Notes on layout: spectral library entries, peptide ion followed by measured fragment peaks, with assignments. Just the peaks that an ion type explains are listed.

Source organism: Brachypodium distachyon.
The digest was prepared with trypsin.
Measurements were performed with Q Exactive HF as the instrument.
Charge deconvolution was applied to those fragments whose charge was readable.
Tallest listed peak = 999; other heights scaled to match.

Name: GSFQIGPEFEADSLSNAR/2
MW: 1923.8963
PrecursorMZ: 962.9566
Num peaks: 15
120.081 601 imm F
175.120 130 y1
246.157 123 y2
274.119 181 b3-18
276.134 380 int. FQ
292.129 72 b3
402.172 52 b4-18
420.189 206 b4
447.228 44 y4
647.345 197 y6
833.405 129 y8
1109.526 103 y10
1335.626 281 y12
1392.640 999 y13
1505.719 206 y14
Probability: 0.99

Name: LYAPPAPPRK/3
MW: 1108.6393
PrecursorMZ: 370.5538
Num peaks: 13
129.102 691 y1-18
130.087 188 y1-17
136.076 999 imm Y
147.113 267 y1
249.160 311 y4(2+)
266.150 104 int. APP
277.154 79 b2
400.264 155 y3
445.246 62 b4
497.321 357 y4
568.355 86 y5
665.409 753 y6
762.462 604 y7
Probability: 0.99

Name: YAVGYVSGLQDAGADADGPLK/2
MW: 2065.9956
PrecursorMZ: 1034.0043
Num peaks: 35
129.102 214 y1-18
130.086 34 y1-17
136.076 302 imm Y
147.113 96 y1
193.098 50 int. GY-28
207.113 112 a2
221.092 82 int. GY
235.108 331 b2
320.161 245 int. VGY
334.176 89 b3
357.251 43 y3
363.202 115 a4
391.195 243 b4
407.192 64 int. GYVS
414.271 509 y4
526.267 234 a5
529.298 72 y5
554.262 316 b5
600.336 266 y6
653.331 69 b6
715.360 131 y7
786.403 58 y8
843.423 288 y9
914.457 317 y10
1029.486 329 y11
1139.541 34 y12-18
1140.523 184 y12-17
1157.541 250 y12
1270.629 139 y13
1327.652 414 y14
1397.666 45 y15-17
1414.679 999 y15
1513.749 367 y16
1676.822 63 y17
1733.826 58 y18
Probability: 0.99